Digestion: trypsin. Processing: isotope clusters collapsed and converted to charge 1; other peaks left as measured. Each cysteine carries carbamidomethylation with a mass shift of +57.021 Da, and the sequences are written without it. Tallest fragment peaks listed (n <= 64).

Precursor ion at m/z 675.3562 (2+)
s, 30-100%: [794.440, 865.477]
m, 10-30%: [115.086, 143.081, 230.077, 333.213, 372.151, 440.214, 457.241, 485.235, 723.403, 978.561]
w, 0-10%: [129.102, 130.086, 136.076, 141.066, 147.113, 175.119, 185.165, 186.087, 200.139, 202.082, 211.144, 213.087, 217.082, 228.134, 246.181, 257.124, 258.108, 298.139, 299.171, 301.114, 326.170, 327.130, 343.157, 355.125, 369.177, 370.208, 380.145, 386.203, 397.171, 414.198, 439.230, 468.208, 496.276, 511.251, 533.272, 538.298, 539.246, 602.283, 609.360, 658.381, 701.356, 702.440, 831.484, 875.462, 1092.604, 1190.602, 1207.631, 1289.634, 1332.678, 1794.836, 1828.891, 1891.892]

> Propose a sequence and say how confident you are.
AADNIAANLYSVK (99%)

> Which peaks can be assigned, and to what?
- 865.477: y8
- 794.440: y7
- 372.151: b4
- 143.081: b2
- 978.561: y9
- 485.235: b5
- 457.241: a5
- 230.077: int. DN
- 723.403: y6
- 333.213: y3
- 115.086: a2
- 496.276: y4
- 468.208: b5-NH3
- 1207.631: y11
- 1092.604: y10
- 147.113: y1
- 258.108: b3
- 355.125: b4-NH3
- 129.102: y1-H2O
- 301.114: int. ADN
- 200.139: int. NI-CO
- 136.076: Imm-Y
- 414.198: int. ADNI
- 609.360: y5
- 539.246: b6-NH3
- 228.134: int. NI
- 370.208: int. NIAA
- 299.171: int. NIA
- 1190.602: y11-NH3
- 538.298: y10-NH3 2+
- 130.086: y1-NH3
- 257.124: int. AAN
- 202.082: int. DN-CO
- 186.087: int. AN
- 246.181: y2

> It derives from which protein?
Photosystem II stability/assembly factor (LOC104218441, A0A1U7VZ06, Nicotiana sylvestris), residues 364 to 376; it is shared, with other genes numbering 1.

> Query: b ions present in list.
b2, b3, b4 and b5.

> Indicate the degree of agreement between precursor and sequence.
The deviation from the calculated m/z of 675.3566 is -0.6 ppm.

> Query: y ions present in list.
y1, y2, y3, y4, y5, y6, y7, y8, y9, y10 and y11.